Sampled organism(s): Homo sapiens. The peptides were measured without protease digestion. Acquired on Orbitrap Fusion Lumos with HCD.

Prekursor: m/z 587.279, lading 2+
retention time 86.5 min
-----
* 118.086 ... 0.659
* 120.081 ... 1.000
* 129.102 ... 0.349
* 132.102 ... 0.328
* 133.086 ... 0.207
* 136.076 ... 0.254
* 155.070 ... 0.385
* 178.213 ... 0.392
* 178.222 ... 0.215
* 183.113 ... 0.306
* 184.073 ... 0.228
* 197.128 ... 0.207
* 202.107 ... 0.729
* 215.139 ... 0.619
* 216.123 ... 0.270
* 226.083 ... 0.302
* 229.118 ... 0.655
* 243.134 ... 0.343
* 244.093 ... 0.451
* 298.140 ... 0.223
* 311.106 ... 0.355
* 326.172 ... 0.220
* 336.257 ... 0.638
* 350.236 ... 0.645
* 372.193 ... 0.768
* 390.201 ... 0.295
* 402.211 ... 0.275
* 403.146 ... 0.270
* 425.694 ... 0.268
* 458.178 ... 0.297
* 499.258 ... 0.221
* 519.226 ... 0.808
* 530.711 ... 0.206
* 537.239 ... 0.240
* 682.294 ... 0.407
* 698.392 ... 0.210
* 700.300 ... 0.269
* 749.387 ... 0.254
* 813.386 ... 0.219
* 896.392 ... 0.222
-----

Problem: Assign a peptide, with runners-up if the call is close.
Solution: ELFM(+15.99)YLNEV
Est. probability: 99%

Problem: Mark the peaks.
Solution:
120.08: immonium F
519.23: b(4)-H2O
372.19: b(3)-H2O
118.09: y(1)
229.12: y(2)-H2O
215.14: a(2)
244.09: internal NE
682.29: b(5)-H2O
311.11: internal M(+15.99)Y
243.13: b(2)
226.08: internal NE-H2O
458.18: internal FM(+15.99)Y
390.20: b(3)
700.30: b(5)
136.08: immonium Y
749.39: b(6)-CH4SO
537.24: b(4)
813.39: b(6)